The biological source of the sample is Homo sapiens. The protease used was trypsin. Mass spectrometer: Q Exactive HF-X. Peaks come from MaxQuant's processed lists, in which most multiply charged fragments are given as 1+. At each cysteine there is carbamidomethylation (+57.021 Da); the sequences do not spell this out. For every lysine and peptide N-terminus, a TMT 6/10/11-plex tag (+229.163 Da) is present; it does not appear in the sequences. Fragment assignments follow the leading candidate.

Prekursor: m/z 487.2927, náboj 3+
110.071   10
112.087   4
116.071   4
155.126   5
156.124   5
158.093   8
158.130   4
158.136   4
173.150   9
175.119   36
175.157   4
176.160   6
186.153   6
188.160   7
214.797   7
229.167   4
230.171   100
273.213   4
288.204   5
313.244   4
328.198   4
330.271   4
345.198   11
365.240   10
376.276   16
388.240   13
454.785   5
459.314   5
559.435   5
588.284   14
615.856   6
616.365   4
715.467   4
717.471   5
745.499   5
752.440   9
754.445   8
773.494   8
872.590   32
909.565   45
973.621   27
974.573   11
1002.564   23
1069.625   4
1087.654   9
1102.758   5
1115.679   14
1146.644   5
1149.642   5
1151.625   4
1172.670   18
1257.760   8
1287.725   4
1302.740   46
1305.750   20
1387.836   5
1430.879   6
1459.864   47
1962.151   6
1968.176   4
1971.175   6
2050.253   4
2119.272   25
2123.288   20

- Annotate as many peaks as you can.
  * 112.09 = immonium R-17
* 158.09 = y1-17
* 175.12 = y1
* 230.17 = whole tag
* 288.20 = y2
* 328.20 = y3-17
* 345.20 = b1
* 588.28 = b3
* 872.59 = y6
* 974.57 = a5
* 1002.56 = b5
* 1115.68 = y8
* 1172.67 = b7
* 1459.86 = prec

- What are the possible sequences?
  * DQDGKIGLR (99%)

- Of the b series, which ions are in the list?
  b1, b3, b5 and b7.

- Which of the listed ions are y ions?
  y1, y2, y6 and y8.

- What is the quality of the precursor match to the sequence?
  Computed m/z 487.2926, giving +0.2 ppm error.